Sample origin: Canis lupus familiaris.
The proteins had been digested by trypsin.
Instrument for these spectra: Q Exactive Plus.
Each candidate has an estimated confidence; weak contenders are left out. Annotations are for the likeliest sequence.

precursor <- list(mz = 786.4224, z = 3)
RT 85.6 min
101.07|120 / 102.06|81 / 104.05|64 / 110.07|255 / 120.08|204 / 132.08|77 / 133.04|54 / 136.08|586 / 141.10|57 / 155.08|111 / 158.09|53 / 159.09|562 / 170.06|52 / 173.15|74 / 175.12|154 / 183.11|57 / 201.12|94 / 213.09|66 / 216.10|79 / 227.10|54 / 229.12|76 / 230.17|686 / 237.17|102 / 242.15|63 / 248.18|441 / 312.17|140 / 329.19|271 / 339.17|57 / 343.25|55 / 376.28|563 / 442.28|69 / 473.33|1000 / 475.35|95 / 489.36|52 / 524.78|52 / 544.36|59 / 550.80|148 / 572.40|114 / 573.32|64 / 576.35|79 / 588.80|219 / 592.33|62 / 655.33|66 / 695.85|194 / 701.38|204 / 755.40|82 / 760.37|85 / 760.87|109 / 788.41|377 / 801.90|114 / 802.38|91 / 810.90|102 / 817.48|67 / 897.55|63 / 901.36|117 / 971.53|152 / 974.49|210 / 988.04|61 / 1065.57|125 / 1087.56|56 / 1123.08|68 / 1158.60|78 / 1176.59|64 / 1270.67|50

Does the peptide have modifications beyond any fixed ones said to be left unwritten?
Negative.

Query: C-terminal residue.
It is arginine (R).

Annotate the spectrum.
175.12 -> y1 | 329.19 -> y3 | 442.28 -> y4 | 573.32 -> y5 | 701.38 -> y7 | 788.41 -> y8 | 974.49 -> y9 | 1087.56 -> y10 | 1158.60 -> y11 | 988.04 -> y18²⁺ | 229.12 -> b2 | 1270.67 -> b12 | 158.09 -> y1-NH3 | 312.17 -> y3-NH3 | 755.40 -> y14-H2O²⁺ | 201.12 -> a2 | 216.10 -> internal-SGA | 101.07 -> imm. Q | 104.05 -> imm. M | 159.09 -> imm. W

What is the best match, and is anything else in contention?
1. IDGPPPRPQLQALWSGAMIPGR (99%)